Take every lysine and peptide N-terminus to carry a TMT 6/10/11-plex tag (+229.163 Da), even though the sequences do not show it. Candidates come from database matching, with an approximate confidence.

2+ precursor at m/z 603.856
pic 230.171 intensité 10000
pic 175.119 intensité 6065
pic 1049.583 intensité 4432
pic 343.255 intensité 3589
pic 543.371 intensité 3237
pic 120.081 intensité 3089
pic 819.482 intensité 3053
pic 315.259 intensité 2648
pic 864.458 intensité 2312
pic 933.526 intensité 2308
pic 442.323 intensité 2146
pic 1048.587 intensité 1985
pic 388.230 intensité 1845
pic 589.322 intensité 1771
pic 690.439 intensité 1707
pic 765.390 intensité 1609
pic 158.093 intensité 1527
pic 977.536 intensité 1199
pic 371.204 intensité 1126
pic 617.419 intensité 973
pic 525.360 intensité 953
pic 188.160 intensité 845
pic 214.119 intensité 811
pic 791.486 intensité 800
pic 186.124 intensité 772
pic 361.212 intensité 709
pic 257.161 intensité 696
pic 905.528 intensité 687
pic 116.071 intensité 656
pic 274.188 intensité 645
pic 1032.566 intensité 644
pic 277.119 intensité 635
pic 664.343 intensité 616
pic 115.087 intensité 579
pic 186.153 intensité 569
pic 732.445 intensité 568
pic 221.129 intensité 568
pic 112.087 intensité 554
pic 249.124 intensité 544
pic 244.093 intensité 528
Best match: LVTFENVR
Reliability: near certain, 99%
Mods: only the fixed ones | Molecular formula: C52[13C]4H92N13[15N]O15 | Protein: Protein transport protein Sec31A (SEC31A, O94979) | Organism: Homo sapiens | Precursor neutral mass: 1205.697 Da
Fragment ions: 175.119 = y1; 274.188 = y2; 388.230 = y3; 664.343 = y5; 765.390 = y6; 864.458 = y7; 343.255 = b1; 442.323 = b2; 543.371 = b3; 690.439 = b4; 819.482 = b5; 933.526 = b6; 158.093 = y1-NH3; 257.161 = y2-NH3; 371.204 = y3-NH3; 525.360 = b3-H2O; 315.259 = a1; 791.486 = a5; 905.528 = a6; 186.124 = int. NV-CO; 214.119 = int. NV; 221.129 = int. TF-CO; 244.093 = int. EN; 249.124 = int. TF; 277.119 = int. FE; 112.087 = R-NH3 immonium; 120.081 = F immonium; 230.171 = whole tag

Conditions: The sample derives from Homo sapiens. Recorded for this sample: strain: HUDEP2; material: cells; mixed conditions: wild type and HBB knockout. Proteins were subjected to digestion with trypsin. Spectra were acquired by HCD fragmentation; the instrument was LTQ Orbitrap.